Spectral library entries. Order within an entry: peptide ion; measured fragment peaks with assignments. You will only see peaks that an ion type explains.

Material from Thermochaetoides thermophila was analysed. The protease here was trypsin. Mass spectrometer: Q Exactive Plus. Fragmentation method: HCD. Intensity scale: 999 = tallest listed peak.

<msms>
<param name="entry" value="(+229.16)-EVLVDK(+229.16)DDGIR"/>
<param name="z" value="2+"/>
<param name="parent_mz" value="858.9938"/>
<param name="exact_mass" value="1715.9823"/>
<mz>175.118 230.170 331.217 345.223 359.212 430.283 458.280 460.250 466.770 473.290 571.364 575.278 588.317 629.375 670.432 679.894 686.890 771.938 785.458 849.990 850.487 915.505 932.534 1030.538 1047.564 1142.715 1146.625 1242.682 1257.743 1259.713 1358.780 1372.769 1429.787</mz>
<rel_int>211 285 88 999 278 54 185 459 177 38 177 36 46 45 93 114 117 63 421 401 679 50 465 30 112 34 147 28 336 182 155 571 37</rel_int>
<annotation>"y1" "cleaved tag" "a1" "y3" "b1" "a2" "b2" "y4" "y6++" "internal DK(+229.16)" "b3" "y5" "internal DK(+229.16)D" "b7++" "b4" "y10++" "b8++" "b10++" "b5" "p-H2O++" "p-NH3++" "y6-NH3" "y6" "y7-NH3" "y7" "b6" "y8" "y9-NH3" "b7" "y9" "y10" "b8" "b9"</annotation>
</msms>
P(correct): 0.99

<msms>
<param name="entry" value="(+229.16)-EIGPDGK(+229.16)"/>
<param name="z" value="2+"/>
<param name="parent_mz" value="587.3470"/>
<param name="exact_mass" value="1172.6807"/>
<mz>230.170 331.217 359.212 376.275 433.296 444.301 472.295 529.317 548.323 578.347 645.375 702.399 741.397 815.482</mz>
<rel_int>684 185 720 246 999 171 513 278 60 106 304 786 812 545</rel_int>
<annotation>"cleaved tag" "a1" "b1" "y1" "y2" "a2" "b2" "b3" "y3" "p-H2O++" "y4" "y5" "b5" "y6"</annotation>
</msms>
P(correct): 0.99